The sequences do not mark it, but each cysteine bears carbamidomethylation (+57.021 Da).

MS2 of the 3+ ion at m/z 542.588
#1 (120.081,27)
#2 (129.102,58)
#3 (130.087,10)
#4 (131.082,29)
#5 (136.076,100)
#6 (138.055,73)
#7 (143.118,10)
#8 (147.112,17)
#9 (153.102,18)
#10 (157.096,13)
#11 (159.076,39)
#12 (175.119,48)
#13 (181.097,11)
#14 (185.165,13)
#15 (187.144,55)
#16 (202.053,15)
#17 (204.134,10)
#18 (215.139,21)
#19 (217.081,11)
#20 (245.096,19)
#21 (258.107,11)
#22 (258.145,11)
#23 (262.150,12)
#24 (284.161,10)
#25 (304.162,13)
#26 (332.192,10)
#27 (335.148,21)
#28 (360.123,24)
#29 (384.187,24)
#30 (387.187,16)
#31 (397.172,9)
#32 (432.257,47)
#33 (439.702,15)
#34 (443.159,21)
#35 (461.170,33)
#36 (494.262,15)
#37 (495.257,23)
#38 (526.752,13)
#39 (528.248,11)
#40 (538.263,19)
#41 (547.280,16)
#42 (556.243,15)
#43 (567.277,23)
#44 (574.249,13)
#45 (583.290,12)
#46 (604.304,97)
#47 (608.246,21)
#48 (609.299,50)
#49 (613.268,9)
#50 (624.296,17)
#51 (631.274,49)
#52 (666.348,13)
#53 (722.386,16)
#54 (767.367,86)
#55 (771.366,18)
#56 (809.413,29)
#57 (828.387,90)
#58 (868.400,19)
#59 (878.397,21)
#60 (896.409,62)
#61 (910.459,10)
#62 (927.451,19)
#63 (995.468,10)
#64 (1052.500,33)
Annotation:
175.119	y1 +R
304.162	y2 +E
432.257	y3 +K
547.280	y4 +D
604.304	y5 +G
767.367	y6 +Y
384.187	y6 2+
896.409	y7 +E
995.468	y8 +V
1052.500	y9 +G
526.752	y9 2+
583.290	y10 2+ +L
245.096	b2 +(+26)-AM(ox)
360.123	b3 +D
461.170	b4 +T
574.249	b5 +L
631.274	b6 +G
878.397	y7-H2O
439.702	y7-H2O 2+
181.097	b2-CH4SO
397.172	b4-CH4SO
443.159	b4-H2O
556.243	b5-H2O
567.277	b6-CH4SO
613.268	b6-H2O
666.348	b7-CH4SO
129.102	internal-GV-CO
157.096	internal-GV
187.144	internal-TL-CO
215.139	internal-TL
217.081	internal-DT
258.145	internal-KE
387.187	internal-DTLG
136.076	imm(Y)
Best hit: (+26)-AM(ox)DTLGVEYGDKER (0.90)
Monoisotopic mass: 1624.7403 Da | Order not fixed by the main ion series: A1-M2

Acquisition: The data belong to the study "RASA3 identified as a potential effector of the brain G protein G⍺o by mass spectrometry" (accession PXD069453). Source organism: Mus musculus. Digestion enzyme: trypsin. Which instrument and fragmentation? Q Exactive Plus and HCD.